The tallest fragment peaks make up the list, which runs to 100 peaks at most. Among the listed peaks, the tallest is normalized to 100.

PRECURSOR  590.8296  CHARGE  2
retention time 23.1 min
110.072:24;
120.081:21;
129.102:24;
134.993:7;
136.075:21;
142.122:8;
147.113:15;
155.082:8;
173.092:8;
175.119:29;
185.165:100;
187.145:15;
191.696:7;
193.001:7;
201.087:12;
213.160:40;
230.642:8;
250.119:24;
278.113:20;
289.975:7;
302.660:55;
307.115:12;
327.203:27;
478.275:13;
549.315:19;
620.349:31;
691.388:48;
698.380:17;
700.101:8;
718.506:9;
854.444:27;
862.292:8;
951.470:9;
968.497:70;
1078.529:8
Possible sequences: {"IVNYAAAFGVR": 0.99}
Modified residues: none
Molecular formula: C55H85N15O14
Error: +3.9 ppm
Intensity explained: 65%
Backbone bonds with an ion: 7 of 10
Protein match: Beta-hexosaminidase (LOC100827516, I1H7Z8)
Organism: Brachypodium distachyon
Order not shown by the fragments: I1-V2, F8-V10
Marked peaks:
175.119 → y(1)
478.275 → y(4)
549.315 → y(5)
620.349 → y(6)
691.388 → y(7)
854.444 → y(8)
968.497 → y(9)
213.160 → b(2)
327.203 → b(3)
951.470 → y(9)-NH3
185.165 → a(2)
250.119 → int. NY-CO
278.113 → int. NY
120.081 → immonium F
136.075 → immonium Y

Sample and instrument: The sample derives from Brachypodium distachyon. Sample details: material: leaf; health: healthy; extract: co-immunoprecipitation eluate, in-gel trypsin digest. Digestion was done with trypsin. How were the spectra acquired? On Q Exactive HF, using HCD.